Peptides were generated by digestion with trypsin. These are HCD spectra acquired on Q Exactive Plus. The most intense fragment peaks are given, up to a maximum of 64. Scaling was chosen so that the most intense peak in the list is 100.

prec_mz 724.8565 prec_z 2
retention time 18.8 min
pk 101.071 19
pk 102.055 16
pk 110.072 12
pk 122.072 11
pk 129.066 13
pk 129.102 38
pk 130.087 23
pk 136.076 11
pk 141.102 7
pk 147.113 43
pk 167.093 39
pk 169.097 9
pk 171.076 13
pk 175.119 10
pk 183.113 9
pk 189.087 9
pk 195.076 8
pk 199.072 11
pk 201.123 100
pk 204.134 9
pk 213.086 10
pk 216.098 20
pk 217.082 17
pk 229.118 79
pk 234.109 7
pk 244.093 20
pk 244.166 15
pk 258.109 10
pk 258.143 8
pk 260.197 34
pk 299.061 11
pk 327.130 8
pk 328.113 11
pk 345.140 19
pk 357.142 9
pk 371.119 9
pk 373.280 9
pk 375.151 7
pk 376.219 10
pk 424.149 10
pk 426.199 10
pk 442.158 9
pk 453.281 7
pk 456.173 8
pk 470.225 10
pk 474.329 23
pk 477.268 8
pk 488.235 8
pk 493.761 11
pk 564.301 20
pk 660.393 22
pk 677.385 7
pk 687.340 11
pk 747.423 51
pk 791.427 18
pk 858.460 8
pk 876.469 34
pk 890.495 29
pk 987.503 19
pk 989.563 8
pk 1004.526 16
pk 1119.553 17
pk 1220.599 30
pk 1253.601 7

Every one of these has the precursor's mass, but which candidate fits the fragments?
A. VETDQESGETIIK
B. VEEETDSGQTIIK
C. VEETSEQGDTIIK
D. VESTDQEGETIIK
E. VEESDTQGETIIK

Answer: A

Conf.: secure, 99%
Assigned peaks:
201.123	a2
229.118	b2
747.423	y7
147.113	y1
129.102	y1-H2O
876.469	y8
260.197	y2
1220.599	y11
130.087	y1-NH3
474.329	y4
660.393	y6
244.093	int(DQ)
987.503	y9-NH3
345.140	int(TDQ)
101.071	imm Q
217.082	int(TD)
1119.553	y10
102.055	imm E
1004.526	y9
493.761	y9-H2O++
199.072	int(TD-H2O)
258.109	int(QE)
373.280	y3
189.087	int(TD-CO)
858.460	y8-H2O
327.130	int(TDQ-H2O)
375.151	int(SGET)
Probable co-eluting peptide: TNGDAVVNISTTQK, 2+, precursor 724.37. Ions: b2 216.098, y3 376.219, y4 477.268, y5 564.301, y6 677.385, y7 791.427, y8 890.495, y9 989.563